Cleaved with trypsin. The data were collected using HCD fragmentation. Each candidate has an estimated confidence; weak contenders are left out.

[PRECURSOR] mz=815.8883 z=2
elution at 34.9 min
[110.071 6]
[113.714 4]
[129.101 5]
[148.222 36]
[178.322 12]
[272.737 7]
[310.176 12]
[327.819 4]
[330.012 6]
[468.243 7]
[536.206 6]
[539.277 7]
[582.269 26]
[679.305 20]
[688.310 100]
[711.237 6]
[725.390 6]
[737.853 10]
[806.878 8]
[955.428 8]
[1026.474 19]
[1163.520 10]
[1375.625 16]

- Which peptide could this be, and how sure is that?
  1) VGVPDHADDSVAGTYK 99%

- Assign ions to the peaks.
  310.176 (y2 +YK) | 539.277 (y5 +AGT) | 725.390 (y7 +SV) | 955.428 (y9 +DD) | 1026.474 (y10 +A) | 1375.625 (y13 +PDH) | 688.310 (y13++) | 737.853 (y14++ +V) | 468.243 (b5) | 1163.520 (b12) | 582.269 (b12++) | 679.305 (y13-H2O++) | 129.101 (a2) | 806.878 (p-H2O++) | 536.206 (internal-PDHAD) | 110.071 (imm H)

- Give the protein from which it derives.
  BY PROTMAP: gi|472587754|gb|EMS25250.1| plasma membrane protein [Rhodosporidium toruloides NP11] gi|647398814|emb|CDR43048.1| RHTO0S07e07294g1_1 [Rhodosporidium toruloides] (FGENESH: predicted gene_7.234, A0A0K3CGC3, Rhodotorula toruloides), residues 46 to 61.

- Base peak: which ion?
  The peak at m/z 688.310 is y13++: the last 13 residues (PDHADDSVAGTYK), charge 2+.

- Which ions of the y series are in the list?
  y2, y5, y7, y9, y10, y13 and y14.

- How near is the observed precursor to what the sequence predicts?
  theoretical_mz=815.8890; error=-0.9 ppm.